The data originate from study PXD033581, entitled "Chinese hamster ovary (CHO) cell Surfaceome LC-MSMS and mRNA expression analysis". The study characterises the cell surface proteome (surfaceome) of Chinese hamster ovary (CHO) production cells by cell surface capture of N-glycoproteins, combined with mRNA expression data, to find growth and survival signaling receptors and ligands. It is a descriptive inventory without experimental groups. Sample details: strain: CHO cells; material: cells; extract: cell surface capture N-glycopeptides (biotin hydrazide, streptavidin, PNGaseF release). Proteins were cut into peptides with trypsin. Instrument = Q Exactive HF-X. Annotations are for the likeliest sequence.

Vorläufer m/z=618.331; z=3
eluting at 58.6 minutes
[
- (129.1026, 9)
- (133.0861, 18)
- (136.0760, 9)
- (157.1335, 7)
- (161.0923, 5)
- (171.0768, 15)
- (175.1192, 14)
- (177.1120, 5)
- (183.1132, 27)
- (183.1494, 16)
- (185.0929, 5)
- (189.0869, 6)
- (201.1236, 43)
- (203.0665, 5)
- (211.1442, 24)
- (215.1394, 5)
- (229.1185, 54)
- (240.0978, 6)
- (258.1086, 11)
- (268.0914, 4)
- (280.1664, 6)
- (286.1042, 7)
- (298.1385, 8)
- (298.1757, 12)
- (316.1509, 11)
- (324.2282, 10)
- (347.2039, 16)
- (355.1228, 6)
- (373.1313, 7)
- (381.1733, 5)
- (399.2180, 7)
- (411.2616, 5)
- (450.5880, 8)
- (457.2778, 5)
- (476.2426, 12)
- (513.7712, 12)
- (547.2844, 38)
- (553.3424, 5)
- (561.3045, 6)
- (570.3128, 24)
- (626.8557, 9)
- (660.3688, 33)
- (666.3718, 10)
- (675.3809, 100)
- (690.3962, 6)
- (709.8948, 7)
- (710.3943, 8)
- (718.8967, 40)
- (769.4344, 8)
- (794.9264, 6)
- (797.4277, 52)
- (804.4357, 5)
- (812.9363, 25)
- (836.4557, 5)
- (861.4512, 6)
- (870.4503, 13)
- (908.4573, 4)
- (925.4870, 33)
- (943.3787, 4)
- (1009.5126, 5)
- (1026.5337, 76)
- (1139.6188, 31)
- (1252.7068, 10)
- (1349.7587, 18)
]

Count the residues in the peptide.
It contains 17 residues.

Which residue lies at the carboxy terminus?
Arginine [R].

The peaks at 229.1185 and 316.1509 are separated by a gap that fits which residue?
gap=87.0324; residue=serine (S); residue mass=87.0320

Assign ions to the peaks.
175.12,y1
347.20,y3
476.24,y4
547.28,y5
660.37,y6
797.43,y7
399.22,y7^2
925.49,y8
1026.53,y9
513.77,y9^2
1139.62,y10
570.31,y10^2
1252.71,y11
626.86,y11^2
1349.76,y12
675.38,y12^2
718.90,y13^2
812.94,y15^2
870.45,y16^2
229.12,b2
316.15,b3
908.46,y8-NH3
1009.51,y9-NH3
561.30,y10-H2O^2
666.37,y12-H2O^2
709.89,y13-H2O^2
861.45,y16-H2O^2
298.14,b3-H2O
201.12,a2
161.09,int(ST-CO)
171.08,int(ST-H2O)
183.15,int(PL-CO)
185.09,int(SP)
189.09,int(ST)
203.07,int(N[+0.9840]S)
211.14,int(PL)
215.14,int(LT)
280.17,int(SPL-H2O)
298.18,int(SPL)
324.23,int(PLL)
411.26,int(SPLL)
690.40,int(PLLTQH)
710.39,y13-H2O^2+i

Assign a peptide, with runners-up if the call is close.
1. LN[+0.9840]STSPLLTQHLAEATR: 0.99

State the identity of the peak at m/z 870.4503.
The peak at m/z 870.4503 comes from y16^2, that is, the last 16 residues (NSTSPLLTQHLAEATR), charge 2+.

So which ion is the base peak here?
Assignment for m/z 675.3809: y12^2, i.e. the last 12 residues (PLLTQHLAEATR), charge 2+.